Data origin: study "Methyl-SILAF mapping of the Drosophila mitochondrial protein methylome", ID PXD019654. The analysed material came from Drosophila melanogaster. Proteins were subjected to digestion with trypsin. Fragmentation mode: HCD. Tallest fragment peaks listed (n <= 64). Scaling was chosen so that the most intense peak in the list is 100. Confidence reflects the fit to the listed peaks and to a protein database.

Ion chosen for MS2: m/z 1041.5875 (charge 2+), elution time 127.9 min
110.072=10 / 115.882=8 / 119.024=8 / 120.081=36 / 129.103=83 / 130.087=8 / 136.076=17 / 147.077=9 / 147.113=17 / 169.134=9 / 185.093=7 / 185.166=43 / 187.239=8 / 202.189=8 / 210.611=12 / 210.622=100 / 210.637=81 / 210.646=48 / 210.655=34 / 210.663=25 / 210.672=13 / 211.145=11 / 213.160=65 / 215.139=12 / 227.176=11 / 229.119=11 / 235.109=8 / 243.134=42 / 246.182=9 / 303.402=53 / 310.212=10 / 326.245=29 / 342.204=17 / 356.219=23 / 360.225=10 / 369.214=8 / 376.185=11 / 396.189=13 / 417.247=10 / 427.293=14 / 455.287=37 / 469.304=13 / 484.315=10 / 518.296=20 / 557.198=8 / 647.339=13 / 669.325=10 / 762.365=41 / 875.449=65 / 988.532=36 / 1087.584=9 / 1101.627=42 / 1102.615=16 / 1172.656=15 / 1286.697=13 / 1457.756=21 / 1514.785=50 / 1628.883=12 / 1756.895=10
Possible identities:
1. VILELGGNNALIIDESANVK (high)
PTMs: none
Monoisotopic mass: 2081.1368 Da
Precursor error: +11.3 ppm
Share of listed intensity explained: 49%
Bond coverage: 16 of 19
From protein: aldehyde dehydrogenase (NAD(+)) (Aldh7A1, Q8SXQ1)
Organism: Drosophila melanogaster
Observed mass: 2081.160 Da
Fragment ions:
110.072=10 <?> / 115.882=8 <?> / 119.024=8 <?> / 120.081=36 <?> / 129.103=83 <y1-H2O> / 130.087=8 <y1-NH3> / 136.076=17 <?> / 147.077=9 <?> / 147.113=17 <y1> / 169.134=9 <?> / 185.093=7 <?> / 185.166=43 <a2> / 187.239=8 <?> / 202.189=8 <?> / 210.611=12 <?> / 210.622=100 <?> / 210.637=81 <?> / 210.646=48 <?> / 210.655=34 <?> / 210.663=25 <?> / 210.672=13 <?> / 211.145=11 <?> / 213.160=65 <b2> / 215.139=12 <?> / 227.176=11 <?> / 229.119=11 <?> / 235.109=8 <?> / 243.134=42 <?> / 246.182=9 <y2> / 303.402=53 <?> / 310.212=10 <?> / 326.245=29 <b3> / 342.204=17 <internal-IID> / 356.219=23 <internal-ILE> / 360.225=10 <y3> / 369.214=8 <?> / 376.185=11 <?> / 396.189=13 <?> / 417.247=10 <?> / 427.293=14 <a4> / 455.287=37 <b4> / 469.304=13 <internal-ILEL> / 484.315=10 <?> / 518.296=20 <y5> / 557.198=8 <?> / 647.339=13 <y6> / 669.325=10 <?> / 762.365=41 <y7> / 875.449=65 <y8> / 988.532=36 <y9> / 1087.584=9 <?> / 1101.627=42 <y10> / 1102.615=16 <?> / 1172.656=15 <y11> / 1286.697=13 <y12> / 1457.756=21 <y14> / 1514.785=50 <y15> / 1628.883=12 <?> / 1756.895=10 <?>